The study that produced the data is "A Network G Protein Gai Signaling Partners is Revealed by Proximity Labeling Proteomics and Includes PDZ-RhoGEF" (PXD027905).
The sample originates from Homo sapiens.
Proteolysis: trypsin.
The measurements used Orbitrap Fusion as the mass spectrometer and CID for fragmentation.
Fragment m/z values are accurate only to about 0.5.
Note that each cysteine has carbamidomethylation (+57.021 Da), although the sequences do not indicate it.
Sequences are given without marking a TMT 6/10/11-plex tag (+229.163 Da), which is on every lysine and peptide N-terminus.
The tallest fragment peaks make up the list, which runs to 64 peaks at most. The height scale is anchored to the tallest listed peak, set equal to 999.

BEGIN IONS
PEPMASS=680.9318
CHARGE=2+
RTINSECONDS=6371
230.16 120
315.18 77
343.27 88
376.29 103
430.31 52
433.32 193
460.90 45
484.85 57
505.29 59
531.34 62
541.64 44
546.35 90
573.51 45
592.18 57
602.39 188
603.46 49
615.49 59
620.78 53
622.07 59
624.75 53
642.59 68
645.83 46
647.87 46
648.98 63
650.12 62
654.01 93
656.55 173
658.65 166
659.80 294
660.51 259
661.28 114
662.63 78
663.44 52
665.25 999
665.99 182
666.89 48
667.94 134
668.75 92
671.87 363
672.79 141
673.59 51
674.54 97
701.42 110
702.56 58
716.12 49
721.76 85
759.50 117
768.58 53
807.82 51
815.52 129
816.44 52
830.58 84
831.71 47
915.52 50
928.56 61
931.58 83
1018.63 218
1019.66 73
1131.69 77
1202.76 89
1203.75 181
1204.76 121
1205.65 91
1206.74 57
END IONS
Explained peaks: {"y1 +K": 376.29, "y2 +G": 433.32, "y3 +I": 546.35, "y4 +N": 660.51, "y5 +V": 759.50, "y6 +A": 830.58, "y7 +T": 931.58, "y8 +S": 1018.63, "b1 +L": 343.27, "b2 +S": 430.31, "b3 +T": 531.34, "b4 +A": 602.39, "b5 +V": 701.42, "b6 +N": 815.52, "b7 +I": 928.56, "a1": 315.18, "precursor-H2O²⁺": 671.87, "b4 iso1": 603.46, "b5 iso1": 702.56, "b6 iso1": 816.44, "y6 iso1": 831.71, "y8 iso1": 1019.66}
Plausible peptides: {"LSTAVNIGK": "99%"}
Modified residues: only the fixed ones; Formula: C55[13C]8H111N13[15N]2O17; Error: -0.1 ppm; Backbone bonds with an ion: 8 of 8; Protein's organism: Homo sapiens; Neutral mass: 1359.849 Da; Residues the ladder does not order: none